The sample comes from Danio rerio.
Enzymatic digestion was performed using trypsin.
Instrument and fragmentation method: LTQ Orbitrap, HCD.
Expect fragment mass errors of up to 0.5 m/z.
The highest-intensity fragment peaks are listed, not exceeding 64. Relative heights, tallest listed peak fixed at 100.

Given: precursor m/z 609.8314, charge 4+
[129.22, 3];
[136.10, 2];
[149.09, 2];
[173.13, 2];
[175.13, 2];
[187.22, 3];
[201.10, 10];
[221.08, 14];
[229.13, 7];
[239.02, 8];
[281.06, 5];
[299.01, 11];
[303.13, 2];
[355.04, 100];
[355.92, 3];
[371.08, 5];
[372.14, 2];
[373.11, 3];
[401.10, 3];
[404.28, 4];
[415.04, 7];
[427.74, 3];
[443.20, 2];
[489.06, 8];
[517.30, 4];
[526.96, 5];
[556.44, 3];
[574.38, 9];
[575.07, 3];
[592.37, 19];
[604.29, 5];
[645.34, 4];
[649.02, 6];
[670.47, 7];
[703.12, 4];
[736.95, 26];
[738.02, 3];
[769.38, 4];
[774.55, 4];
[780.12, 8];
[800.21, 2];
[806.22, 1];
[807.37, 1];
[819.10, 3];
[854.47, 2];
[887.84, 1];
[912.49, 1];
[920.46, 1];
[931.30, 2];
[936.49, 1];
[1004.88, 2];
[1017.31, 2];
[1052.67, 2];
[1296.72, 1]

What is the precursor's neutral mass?
2435.296 Da. Working: subtract the proton mass 1.00728 from the m/z, then multiply by 4.

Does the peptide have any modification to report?
None.

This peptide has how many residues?
A total of 21 residues.

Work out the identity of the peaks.
175.13 = y1 +R | 604.29 = y5 | 854.47 = y7 +HI | 427.74 = y7++ | 1052.67 = y9 +PT | 526.96 = y9++ | 1296.72 = y11 +PF | 649.02 = y11++ | 769.38 = y13++ +LK | 819.10 = y14++ +V | 592.37 = y15+++ +H | 931.30 = y16++ +S | 1004.88 = y17++ +F | 736.95 = y19+++ +TV | 229.13 = b2 +VE | 574.38 = b15+++ | 645.34 = b6-H2O | 201.10 = a2 | 489.06 = b13-NH3+++ or b13-H2O+++

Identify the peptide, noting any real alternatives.
VETVFSHVLKPFPTHITQAER
P(correct): 99%